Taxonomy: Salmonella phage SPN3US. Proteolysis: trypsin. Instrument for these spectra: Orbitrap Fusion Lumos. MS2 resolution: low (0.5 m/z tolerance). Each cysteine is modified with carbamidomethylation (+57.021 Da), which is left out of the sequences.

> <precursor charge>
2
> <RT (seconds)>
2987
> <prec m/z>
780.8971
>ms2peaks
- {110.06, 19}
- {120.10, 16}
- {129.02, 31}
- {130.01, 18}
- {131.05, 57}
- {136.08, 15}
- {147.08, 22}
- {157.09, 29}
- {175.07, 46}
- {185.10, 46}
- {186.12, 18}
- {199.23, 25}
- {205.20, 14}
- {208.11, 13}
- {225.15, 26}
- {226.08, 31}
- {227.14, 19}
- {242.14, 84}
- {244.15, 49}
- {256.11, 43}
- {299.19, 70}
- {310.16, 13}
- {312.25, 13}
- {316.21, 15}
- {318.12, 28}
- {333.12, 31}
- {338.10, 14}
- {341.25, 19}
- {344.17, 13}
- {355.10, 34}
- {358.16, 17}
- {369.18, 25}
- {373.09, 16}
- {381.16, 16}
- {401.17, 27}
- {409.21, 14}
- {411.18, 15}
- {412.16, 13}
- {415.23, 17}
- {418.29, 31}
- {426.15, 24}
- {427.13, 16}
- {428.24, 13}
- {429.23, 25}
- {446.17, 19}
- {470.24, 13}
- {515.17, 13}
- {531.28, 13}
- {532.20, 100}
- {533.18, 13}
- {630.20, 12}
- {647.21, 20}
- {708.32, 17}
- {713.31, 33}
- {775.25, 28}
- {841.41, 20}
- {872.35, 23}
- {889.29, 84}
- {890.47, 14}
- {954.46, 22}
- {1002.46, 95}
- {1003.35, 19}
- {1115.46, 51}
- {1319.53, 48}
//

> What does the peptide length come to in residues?
It contains 13 residues.

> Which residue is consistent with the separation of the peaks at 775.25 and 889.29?
A difference of 114.04 is observed; it matches asparagine (N), residue mass 114.04.

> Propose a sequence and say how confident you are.
LQGFIINQDYGHR
P(correct): 90%

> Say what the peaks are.
immonium H at 110.06; immonium F at 120.10; immonium Y at 136.08; y1-H2O at 157.09; y1 at 175.07; b2-NH3 at 225.15; b2 at 242.14; b3 at 299.19; y2 at 312.25; y3 at 369.18; b4-NH3 at 429.23; b4 at 446.17; y4-NH3 at 515.17; a5 at 531.28; y4 at 532.20; y4 13C at 533.18; y5-NH3 at 630.20; y5 at 647.21; y6 at 775.25; y7-NH3 at 872.35; y7 at 889.29; y7 13C at 890.47; y8 at 1002.46; y8 13C at 1003.35; y9 at 1115.46; y11 at 1319.53